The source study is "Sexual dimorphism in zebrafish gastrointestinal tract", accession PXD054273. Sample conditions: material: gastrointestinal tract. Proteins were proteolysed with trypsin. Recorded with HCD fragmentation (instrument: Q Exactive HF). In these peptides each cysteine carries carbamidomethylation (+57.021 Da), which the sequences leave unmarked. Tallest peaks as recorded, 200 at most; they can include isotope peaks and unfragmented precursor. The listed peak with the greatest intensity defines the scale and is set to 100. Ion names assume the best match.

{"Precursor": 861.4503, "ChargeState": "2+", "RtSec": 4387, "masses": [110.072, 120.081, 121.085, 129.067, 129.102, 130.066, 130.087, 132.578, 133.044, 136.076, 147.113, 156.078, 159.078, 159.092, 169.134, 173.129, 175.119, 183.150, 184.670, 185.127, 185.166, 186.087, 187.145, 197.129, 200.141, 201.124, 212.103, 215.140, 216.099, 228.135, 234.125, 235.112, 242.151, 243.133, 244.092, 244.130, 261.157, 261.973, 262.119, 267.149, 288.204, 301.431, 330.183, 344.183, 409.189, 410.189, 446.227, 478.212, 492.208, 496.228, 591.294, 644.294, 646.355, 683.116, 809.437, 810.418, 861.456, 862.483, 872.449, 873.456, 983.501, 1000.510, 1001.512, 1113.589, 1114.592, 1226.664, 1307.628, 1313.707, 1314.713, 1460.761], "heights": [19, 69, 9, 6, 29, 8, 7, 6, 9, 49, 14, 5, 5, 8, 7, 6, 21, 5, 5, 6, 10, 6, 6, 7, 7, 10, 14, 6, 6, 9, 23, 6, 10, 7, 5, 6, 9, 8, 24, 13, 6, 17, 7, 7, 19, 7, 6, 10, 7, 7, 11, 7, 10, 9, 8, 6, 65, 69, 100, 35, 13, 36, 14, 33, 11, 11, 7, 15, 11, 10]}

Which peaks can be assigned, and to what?
175.119 = y1, 288.204 = y2, 646.355 = y6, 872.449 = y8, 1000.510 = y9, 1113.589 = y10, 1226.664 = y11, 1313.707 = y12, 1460.761 = y13, 262.119 = b2, 409.189 = b3, 496.228 = b4, 478.212 = b4-H2O, 591.294 = b5-H2O, 234.125 = a2, 129.067 = internal GA, 159.078 = internal TG, 173.129 = internal SL-CO, 201.124 = internal SL, 215.140 = internal EL-CO, 242.151 = internal LQ, 243.133 = internal EL, 120.081 = imm F, 121.085 = imm F isotope, 410.189 = b3 isotope, 873.456 = y8 isotope, 1001.512 = y9 isotope, 1114.592 = y10 isotope, 1314.713 = y12 isotope

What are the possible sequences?
* NFFSLLQPETGAELR | very high, 99%

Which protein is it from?
Aminopeptidase (erap1b, A0A8M1PE71), residues 910 to 924.

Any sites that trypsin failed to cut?
None were missed.